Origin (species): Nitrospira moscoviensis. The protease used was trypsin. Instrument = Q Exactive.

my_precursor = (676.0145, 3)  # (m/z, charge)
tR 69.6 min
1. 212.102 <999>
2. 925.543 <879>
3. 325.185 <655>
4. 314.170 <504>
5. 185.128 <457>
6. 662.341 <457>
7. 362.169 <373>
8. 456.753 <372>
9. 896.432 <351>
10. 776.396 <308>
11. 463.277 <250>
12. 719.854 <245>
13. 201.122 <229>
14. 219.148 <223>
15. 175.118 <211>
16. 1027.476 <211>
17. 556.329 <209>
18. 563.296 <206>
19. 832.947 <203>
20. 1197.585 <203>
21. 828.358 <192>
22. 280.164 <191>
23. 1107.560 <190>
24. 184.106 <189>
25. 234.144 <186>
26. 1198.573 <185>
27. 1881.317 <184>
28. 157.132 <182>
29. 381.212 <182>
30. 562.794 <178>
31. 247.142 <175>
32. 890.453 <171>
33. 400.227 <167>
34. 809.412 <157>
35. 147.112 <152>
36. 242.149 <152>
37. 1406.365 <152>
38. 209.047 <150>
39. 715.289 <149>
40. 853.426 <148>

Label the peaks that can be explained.
175.118 y1 | 219.148 a2 | 247.142 b2 | 362.169 b3 | 400.227 y4 | 456.753 y8++ | 556.329 y5 | 562.794 y10++ | 563.296 y10++ 13C | 662.341 y12++ | 719.854 y13++ | 776.396 y14++ | 832.947 y15++ | 853.426 b15-H2O++ | 890.453 y16++ | 1107.560 y10-NH3

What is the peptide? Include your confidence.
VFDILDAQPDIQDRPGAR
Certainty: secure
Runners-up: n/a

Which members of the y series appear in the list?
y1, y4, y5, y8, y10, y12, y13, y14, y15 and y16.

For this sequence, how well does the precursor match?
The theoretical m/z is 676.0166, which gives an error of -3.1 ppm.